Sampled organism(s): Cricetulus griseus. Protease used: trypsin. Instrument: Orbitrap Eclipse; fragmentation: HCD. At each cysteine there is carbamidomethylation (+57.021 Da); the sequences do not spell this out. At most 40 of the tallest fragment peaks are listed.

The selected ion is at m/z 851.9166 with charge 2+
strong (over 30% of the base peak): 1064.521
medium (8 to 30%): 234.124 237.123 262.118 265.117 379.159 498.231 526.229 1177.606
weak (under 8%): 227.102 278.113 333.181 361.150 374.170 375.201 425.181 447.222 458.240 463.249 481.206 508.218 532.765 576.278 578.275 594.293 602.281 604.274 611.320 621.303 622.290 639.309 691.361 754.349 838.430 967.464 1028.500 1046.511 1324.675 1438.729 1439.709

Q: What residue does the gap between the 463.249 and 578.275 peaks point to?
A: For a gap of 115.026, the match is aspartate (D), with residue mass 115.027.

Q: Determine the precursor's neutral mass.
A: That works out to 1701.819 Da: (m/z − 1.00728) × 2.

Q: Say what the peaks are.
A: 1064.521 is y9, 379.159 is b3, 237.123 is a2, 1177.606 is y10, 526.229 is b4, 265.117 is b2, 498.231 is a4, 262.118 is internal-NF, 234.124 is internal-NF-CO, 838.430 is y7, 1324.675 is y11, 463.249 is y4, 578.275 is y5, 375.201 is internal-NFL, 278.113 is internal-YN, 639.309 is b5, 1046.511 is y9-H2O, 691.361 is y6, 622.290 is b5-NH3, 602.281 is internal-PEFLD, 621.303 is b5-H2O, 611.320 is a5, 508.218 is b4-H2O, 532.765 is y9²⁺, 227.102 is internal-PE, 967.464 is y8, 425.181 is internal-YNF, 374.170 is internal-PEF, 361.150 is b3-H2O

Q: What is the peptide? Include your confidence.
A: TYNFLPEFLDSTQK (firm, 99%)

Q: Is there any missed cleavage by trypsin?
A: It has none.

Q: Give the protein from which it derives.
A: Leukocyte elastase inhibitor (Serpinb1, G3GWX6), residues 97 to 110.